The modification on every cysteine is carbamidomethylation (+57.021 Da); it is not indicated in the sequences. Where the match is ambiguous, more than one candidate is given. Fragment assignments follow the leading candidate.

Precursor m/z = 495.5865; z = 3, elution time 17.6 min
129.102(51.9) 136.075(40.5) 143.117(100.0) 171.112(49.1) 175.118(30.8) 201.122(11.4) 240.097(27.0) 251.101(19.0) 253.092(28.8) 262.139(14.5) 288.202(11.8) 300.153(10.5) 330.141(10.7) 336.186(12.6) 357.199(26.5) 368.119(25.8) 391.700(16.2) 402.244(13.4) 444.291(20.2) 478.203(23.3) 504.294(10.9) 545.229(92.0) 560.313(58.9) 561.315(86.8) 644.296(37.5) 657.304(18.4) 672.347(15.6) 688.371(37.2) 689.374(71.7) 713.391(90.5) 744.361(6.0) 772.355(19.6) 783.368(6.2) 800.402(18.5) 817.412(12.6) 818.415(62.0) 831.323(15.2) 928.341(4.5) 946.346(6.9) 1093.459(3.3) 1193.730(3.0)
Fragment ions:
| m/z | ion |
|---|---|
| 175.118 | y1 +R |
| 444.291 | y4 +VAV |
| 713.391 | y7 +PGD |
| 357.199 | y7^2 |
| 545.229 | b5 |
| 644.296 | b6 +V |
| 772.355 | b7 +Q |
| 744.361 | a7 |
Putative peptide: RTGDDVQPGDVAVR, probability 90%
Molecular formula: C60H101N21O23 | Protein's organism: Mycolicibacterium smegmatis | Measured neutral mass: 1483.738 Da
Looks chimeric with: GLEQGTNLR, charge 2, m/z 494.26; its peaks: b2 171.112, y2 288.202, b3 300.153, y3 402.244, y5 560.313, y6 688.371, y7 817.412

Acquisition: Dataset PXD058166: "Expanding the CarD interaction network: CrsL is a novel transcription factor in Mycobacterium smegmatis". The sample was obtained from Mycolicibacterium smegmatis. Sample details: material: cells; genotype: ApeB-FLAG; treatment: anhydrotetracycline induction; dose: 10 ng/mL anhydrotetracycline; time: stationary phase (24 h); medium: Middlebrook 7H9 with 0.2% glycerol and 0.05% Tween 80; extract: anti-FLAG immunoprecipitation eluate. The digestion used trypsin. Instrument: Orbitrap Fusion Lumos; fragmentation: HCD.